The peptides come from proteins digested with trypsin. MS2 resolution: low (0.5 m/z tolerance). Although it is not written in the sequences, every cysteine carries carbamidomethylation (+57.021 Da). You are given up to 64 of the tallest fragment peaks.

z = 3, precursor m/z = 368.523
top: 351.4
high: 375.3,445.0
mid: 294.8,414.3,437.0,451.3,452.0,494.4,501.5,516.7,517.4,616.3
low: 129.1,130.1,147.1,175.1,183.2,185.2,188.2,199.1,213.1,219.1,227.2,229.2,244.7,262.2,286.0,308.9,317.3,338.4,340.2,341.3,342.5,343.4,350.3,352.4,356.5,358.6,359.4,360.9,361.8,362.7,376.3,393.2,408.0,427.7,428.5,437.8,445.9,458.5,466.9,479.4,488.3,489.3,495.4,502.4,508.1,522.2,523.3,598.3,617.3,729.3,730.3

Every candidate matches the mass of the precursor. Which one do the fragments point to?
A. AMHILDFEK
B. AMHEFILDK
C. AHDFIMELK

Answer: B
Number of matched b and y ions: 8 for A, 13 for B and 5 for C.

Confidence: 0.99
Fragment ions:
| m/z | ion |
|---|---|
| 147.1 | y1 |
| 175.1 | a2 |
| 185.2 | b2-H2O |
| 244.7 | y4++ |
| 262.2 | y2 |
| 340.2 | b3 |
| 375.3 | y3 |
| 376.3 | y3 isotope |
| 451.3 | y7++ or b4-H2O |
| 479.4 | b8++ |
| 488.3 | y4 |
| 489.3 | y4 isotope |
| 516.7 | y8++ |
| 616.3 | b5 |
| 617.3 | b5 isotope |
| 729.3 | b6 |
| 730.3 | b6 isotope |